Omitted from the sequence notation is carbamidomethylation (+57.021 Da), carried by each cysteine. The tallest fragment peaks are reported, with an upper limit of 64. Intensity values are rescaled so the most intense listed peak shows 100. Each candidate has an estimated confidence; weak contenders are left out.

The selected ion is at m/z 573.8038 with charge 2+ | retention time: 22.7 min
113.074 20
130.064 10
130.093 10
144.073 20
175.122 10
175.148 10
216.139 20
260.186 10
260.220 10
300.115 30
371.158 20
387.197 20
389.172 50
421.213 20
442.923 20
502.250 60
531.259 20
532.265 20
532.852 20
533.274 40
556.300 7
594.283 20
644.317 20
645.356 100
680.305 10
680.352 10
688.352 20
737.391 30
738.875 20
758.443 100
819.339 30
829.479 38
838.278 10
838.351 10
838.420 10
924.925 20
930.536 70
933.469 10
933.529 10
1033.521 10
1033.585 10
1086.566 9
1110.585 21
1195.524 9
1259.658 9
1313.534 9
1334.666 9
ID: DTTALLDIER
Probability correct: 0.99
Other possibilities: n/a
Modified residues: none
Chemical formula: C48H83N13O19
Share of listed intensity explained: 47%
Bonds covered: 6 of 9
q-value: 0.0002
Peak annotations:
* 175.122 = y1+
* 300.115 = b3-H2O+
* 371.158 = b4-H2O+
* 389.172 = b4+
* 502.250 = b5+
* 532.265 = y4+
* 645.356 = y5+
* 758.443 = y6+
* 829.479 = y7+
* 930.536 = y8+

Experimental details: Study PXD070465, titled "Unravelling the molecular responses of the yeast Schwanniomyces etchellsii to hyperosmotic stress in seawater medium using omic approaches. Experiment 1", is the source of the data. Sample details: organism: Schwanniomyces etchellsii; strain: CECT 11406; material: yeast cells. The peptides come from proteins digested with trypsin. Data acquired on TripleTOF 6600+.